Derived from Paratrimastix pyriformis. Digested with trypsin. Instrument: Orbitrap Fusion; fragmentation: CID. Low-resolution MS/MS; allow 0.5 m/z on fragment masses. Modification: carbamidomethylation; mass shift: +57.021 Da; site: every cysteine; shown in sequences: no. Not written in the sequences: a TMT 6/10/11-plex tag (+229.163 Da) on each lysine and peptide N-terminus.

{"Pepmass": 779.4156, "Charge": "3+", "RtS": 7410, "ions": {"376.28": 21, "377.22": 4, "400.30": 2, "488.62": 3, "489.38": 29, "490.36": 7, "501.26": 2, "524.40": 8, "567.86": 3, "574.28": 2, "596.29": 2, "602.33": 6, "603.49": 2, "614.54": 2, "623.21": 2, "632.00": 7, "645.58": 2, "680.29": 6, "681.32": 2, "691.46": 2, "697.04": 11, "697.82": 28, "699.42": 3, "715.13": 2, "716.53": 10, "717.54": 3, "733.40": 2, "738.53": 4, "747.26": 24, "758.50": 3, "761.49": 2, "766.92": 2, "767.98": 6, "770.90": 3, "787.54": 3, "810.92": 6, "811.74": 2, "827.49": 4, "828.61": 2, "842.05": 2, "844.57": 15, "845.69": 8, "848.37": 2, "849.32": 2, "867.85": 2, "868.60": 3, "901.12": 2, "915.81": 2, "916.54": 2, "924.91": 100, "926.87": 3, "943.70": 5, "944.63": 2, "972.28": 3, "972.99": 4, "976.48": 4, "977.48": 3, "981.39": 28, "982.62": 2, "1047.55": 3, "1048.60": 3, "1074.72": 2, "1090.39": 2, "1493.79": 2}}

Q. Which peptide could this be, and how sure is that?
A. {"DYGDPAQASQMVGANLLK": 0.99}

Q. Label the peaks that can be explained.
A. 376.28 [y1] | 489.38 [y2] | 716.53 [y4] | 787.54 [y5] | 844.57 [y6] | 943.70 [y7] | 1074.72 [y8] | 680.29 [b4] | 848.37 [b6] | 976.48 [b7] | 1047.55 [b8] | 567.86 [b9^2+] | 632.00 [b10^2+] | 697.04 [b11^2+] | 747.26 [b12^2+] | 810.92 [b14^2+] | 924.91 [b16^2+] | 981.39 [b17^2+] | 699.42 [y4-NH3] | 827.49 [y6-NH3] | 377.22 [y1 M+1] | 681.32 [b4 M+1] | 717.54 [y4 M+1] | 828.61 [y6-NH3 M+1] | 845.69 [y6 M+1] | 944.63 [y7 M+1] | 977.48 [b7 M+1]

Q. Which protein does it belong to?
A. Exocyst complex component Sec6 (PAPYR_9640, A0ABQ8UBJ6), residues 281 to 298.